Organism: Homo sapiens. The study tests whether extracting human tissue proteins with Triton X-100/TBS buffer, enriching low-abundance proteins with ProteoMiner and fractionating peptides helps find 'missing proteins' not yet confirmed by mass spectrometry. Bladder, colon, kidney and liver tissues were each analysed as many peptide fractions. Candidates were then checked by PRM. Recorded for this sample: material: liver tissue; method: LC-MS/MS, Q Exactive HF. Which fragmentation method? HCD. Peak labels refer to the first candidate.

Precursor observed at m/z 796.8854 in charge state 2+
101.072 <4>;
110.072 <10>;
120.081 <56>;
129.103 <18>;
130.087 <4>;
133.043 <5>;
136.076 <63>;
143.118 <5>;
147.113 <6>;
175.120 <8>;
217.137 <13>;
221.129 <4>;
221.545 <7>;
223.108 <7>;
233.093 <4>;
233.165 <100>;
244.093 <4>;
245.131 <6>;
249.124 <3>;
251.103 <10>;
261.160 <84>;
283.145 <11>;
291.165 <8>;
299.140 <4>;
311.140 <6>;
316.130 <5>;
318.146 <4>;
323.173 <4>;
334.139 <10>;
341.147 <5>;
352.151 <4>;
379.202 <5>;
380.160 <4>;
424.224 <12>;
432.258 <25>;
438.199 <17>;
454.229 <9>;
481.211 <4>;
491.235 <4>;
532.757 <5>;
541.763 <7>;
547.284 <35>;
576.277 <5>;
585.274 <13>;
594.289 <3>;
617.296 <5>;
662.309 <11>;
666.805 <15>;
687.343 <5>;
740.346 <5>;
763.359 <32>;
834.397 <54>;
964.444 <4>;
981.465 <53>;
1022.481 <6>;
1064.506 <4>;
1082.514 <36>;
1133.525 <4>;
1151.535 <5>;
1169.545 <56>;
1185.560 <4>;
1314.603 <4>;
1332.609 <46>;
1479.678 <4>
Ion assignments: 120.081 (imm(F)) | 136.076 (imm(Y)) | 221.129 (int. TF-CO) | 223.108 (int. YS-CO) | 233.093 (int. YS-H2O) | 233.165 (a2) | 249.124 (int. TF) | 251.103 (int. YS) | 261.160 (b2) | 283.145 (int. FY-CO) | 311.140 (int. FY) | 334.139 (int. YST-H2O) | 352.151 (int. YST) | 424.224 (b3) | 432.258 (y3) | 491.235 (y8++) | 532.757 (y9-H2O++) | 541.763 (y9++) | 547.284 (y4) | 585.274 (y10++) | 594.289 (b5-H2O) | 662.309 (y5) | 666.805 (y11++) | 740.346 (y12++) | 763.359 (y6) | 834.397 (y7) | 964.444 (y8-NH3) | 981.465 (y8) | 1064.506 (y9-H2O) | 1082.514 (y9) | 1151.535 (y10-H2O) | 1169.545 (y10) | 1314.603 (y11-H2O) | 1332.609 (y11) | 1479.678 (y12)
Top candidate: LFYSTFATDDRKE
Conf.: 0.99
Elemental formula: C72H105N17O24; Calculated monoisotopic mass: 1591.7518 Da; Precursor error: +2.8 ppm; Bond coverage: 10 of 12; Protein match: Enoyl-CoA hydratase, mitochondrial (ECHS1, P30084); Residues: 262-274; Species: Homo sapiens